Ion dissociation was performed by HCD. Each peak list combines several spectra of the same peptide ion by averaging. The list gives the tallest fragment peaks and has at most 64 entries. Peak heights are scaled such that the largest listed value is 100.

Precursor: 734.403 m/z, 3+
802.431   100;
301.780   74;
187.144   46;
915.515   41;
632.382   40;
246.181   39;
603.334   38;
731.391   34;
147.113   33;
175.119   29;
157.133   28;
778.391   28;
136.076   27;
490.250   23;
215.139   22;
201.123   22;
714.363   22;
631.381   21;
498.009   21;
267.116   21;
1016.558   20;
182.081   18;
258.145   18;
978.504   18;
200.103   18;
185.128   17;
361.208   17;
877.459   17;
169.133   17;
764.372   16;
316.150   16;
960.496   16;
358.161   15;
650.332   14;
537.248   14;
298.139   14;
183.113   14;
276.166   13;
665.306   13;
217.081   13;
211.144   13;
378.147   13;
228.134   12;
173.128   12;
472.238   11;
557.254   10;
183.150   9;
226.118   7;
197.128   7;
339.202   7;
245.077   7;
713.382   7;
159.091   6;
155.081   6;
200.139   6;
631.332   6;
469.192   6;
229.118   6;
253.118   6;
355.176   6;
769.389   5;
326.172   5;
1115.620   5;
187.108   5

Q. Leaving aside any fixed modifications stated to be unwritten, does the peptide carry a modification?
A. Yes. On the peptide: phosphorylation on S3.

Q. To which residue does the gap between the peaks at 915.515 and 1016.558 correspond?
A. A gap of 101.043 fits threonine (T), residue mass 101.048.

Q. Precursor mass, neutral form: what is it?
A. With 1.00728 as the proton mass, (m/z − 1.00728) × 3 = 2200.187 Da.

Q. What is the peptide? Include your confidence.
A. PVS[Phospho]KLPGAKQVTIAQLEDVK
How sure: very high
Runners-up: none close

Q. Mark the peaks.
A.
147.11 → y1
169.13 → a2
197.13 → b2
226.12 → int(PGA)
246.18 → y2
339.20 → int(LPGA)
358.16 → int(LED)
361.21 → y3
472.24 → y4-H2O
490.25 → y4
603.33 → y5
713.38 → y6-H2O
714.36 → y6-NH3
731.39 → y6
802.43 → y7
915.52 → y8
978.50 → b18 2+
1016.56 → y9
1115.62 → y10